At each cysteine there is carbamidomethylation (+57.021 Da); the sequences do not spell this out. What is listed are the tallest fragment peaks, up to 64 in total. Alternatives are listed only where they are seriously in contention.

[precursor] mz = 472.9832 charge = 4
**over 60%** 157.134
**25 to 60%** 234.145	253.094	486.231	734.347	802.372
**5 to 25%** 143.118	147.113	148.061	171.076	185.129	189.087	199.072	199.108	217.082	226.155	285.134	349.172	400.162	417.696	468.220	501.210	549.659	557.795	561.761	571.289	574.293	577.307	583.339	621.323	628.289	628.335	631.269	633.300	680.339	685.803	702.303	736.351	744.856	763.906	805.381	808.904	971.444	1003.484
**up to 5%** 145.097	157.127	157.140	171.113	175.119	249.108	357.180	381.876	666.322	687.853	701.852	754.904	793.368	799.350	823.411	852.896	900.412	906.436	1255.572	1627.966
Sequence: AITDEERAPTATFHDSK - 99%
Modifications: none; Molecular formula: C80H125N23O30; Calculated mass: 1887.8963 Da; Precursor error: +3.9 ppm; Intensity explained: 62%; Bonds covered: 13 of 16; Species: Mus musculus
Identified fragments: 147.113 -> y1, 157.134 -> a2, 171.113 -> PT-CO internal, 185.129 -> b2, 189.087 -> TD-CO internal, 199.072 -> TD-H2O internal, 199.108 -> PT internal, 217.082 -> TD internal, 234.145 -> y2, 253.094 -> HD internal, 285.134 -> FH internal, 349.172 -> y3, 400.162 -> FHD internal, 468.220 -> y4-H2O, 486.231 -> y4, 501.210 -> TFHD internal, 633.300 -> y5, 680.339 -> y12²⁺, 734.347 -> y6, 736.351 -> y13-NH3²⁺, 744.856 -> y13²⁺, 793.368 -> y14-H2O²⁺, 802.372 -> y14²⁺, 805.381 -> y7, 852.896 -> y15²⁺, 906.436 -> y8, 1003.484 -> y9

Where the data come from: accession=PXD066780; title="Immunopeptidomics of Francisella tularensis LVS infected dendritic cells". The study identifies MHC class II peptides from Francisella tularensis presented by mouse bone marrow-derived dendritic cells infected with the LVS strain or its dsbA deletion mutant, with lipopolysaccharide-stimulated uninfected cells as controls. It also compares the proteomes of in vitro cultured LVS and LVS dsbA mutant bacteria by label-free quantitation. Note that the peptides were measured with no protease digestion. Instrument used: Q Exactive.